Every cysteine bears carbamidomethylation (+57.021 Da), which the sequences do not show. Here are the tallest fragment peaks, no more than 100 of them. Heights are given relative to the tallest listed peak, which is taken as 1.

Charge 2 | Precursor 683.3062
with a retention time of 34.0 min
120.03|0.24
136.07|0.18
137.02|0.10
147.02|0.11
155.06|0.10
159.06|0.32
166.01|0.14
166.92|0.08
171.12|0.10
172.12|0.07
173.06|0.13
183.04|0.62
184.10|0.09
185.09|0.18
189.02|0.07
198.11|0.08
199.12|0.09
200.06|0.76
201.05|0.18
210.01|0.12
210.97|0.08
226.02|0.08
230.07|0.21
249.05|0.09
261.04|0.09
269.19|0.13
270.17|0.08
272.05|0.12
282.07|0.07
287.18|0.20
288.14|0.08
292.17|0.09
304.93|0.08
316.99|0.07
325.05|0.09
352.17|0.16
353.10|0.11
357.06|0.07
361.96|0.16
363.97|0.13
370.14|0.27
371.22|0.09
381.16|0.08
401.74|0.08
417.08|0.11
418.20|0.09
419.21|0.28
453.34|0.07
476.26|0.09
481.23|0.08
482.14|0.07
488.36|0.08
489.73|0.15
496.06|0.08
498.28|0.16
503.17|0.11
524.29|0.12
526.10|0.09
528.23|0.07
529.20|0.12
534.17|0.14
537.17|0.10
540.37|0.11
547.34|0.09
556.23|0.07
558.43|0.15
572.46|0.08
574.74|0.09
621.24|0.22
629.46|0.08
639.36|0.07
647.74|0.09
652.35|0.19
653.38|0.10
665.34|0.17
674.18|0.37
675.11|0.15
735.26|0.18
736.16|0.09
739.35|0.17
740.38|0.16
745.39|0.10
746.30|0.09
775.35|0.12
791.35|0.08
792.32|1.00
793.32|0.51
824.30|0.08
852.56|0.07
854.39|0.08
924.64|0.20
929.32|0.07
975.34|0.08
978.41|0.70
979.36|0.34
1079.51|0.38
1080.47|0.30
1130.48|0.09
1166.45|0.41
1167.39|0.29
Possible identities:
1. AQSTWGNSDFSR[+10.0083] 99%
Modifications: a heavy SILAC label on R12
Calculated mass: 1364.5985 Da
Share of listed intensity explained: 54%
From protein: Putative aldehyde dehydrogenase-like protein YHR039C (MSC7, P38694)
Species: Saccharomyces cerevisiae
Precursor neutral mass: 1364.598 Da
Assigned peaks:
185.09,y1
272.05,y2
419.21,y3
534.17,y4
621.24,y5
735.26,y6
792.32,y7
978.41,y8
489.73,y8^2
1079.51,y9
540.37,y9^2
1166.45,y10
647.74,y11^2
200.06,b2
287.18,b3
745.39,b7
183.04,b2-17
269.19,b3-18
370.14,b4-18
556.23,b5-18
929.32,b9-18
674.18,precursor-18^2
120.03,immonium F
159.06,immonium W
736.16,y6 isotope
793.32,y7 isotope
979.36,y8 isotope
1080.47,y9 isotope
1167.39,y10 isotope

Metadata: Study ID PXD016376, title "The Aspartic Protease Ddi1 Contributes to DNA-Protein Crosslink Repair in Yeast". Sample species: Saccharomyces cerevisiae. The study asks whether the conserved aspartic protease Ddi1 helps repair DNA-protein crosslinks in budding yeast. Chromatin from yeast lacking WSS1 and DDI1, complemented with either wild-type DDI1 or the protease-dead ddi1-D220A and treated with hydroxyurea, was compared by SILAC proteomics. Chromatin pellets in 8 M urea, reduced/alkylated, Benzonase plus LysC then trypsin digestion, C18 desalting; 50 cm C18 nano-LC (nLC1000) on Orbitrap Fusion, HCD/EThcD fragmentation, ion-trap MS/MS, SILAC quantification. Experimental condition: material: chromatin fraction. Protease: trypsin. Note that the data were acquired on Orbitrap Fusion with HCD fragmentation. Fragment masses are of low resolution, good to about 0.5 m/z.